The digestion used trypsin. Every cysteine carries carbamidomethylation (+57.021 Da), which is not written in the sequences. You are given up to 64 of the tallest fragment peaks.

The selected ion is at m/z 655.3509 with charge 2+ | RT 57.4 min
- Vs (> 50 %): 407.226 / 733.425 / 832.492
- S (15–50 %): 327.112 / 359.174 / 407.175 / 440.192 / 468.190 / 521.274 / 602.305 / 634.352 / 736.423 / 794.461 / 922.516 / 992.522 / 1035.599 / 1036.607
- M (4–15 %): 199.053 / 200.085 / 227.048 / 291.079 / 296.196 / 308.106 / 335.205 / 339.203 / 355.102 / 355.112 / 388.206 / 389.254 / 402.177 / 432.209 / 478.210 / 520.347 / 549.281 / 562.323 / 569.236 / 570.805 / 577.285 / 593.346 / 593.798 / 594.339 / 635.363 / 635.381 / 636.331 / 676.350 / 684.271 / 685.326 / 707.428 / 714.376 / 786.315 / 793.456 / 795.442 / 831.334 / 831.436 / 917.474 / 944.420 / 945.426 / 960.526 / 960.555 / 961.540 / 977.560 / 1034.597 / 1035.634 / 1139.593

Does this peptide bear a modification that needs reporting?
The answer is no.

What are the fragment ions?
y3 +PYK = 407.226, y4 +N = 521.274, y5 +I = 634.352, y6 +V = 733.425, y7 +V = 832.492, y8 +C = 992.522, y9 +F = 1139.593, b4 = 478.210, b5 +V = 577.285, b6 +V = 676.350, a5 = 549.281, internal CVV = 359.174, internal FCV = 407.175

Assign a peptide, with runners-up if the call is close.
{"GLFCVVINPYK": 0.99}

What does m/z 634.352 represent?
At m/z 634.352: y5, corresponding to the last 5 residues (INPYK), charge 1+.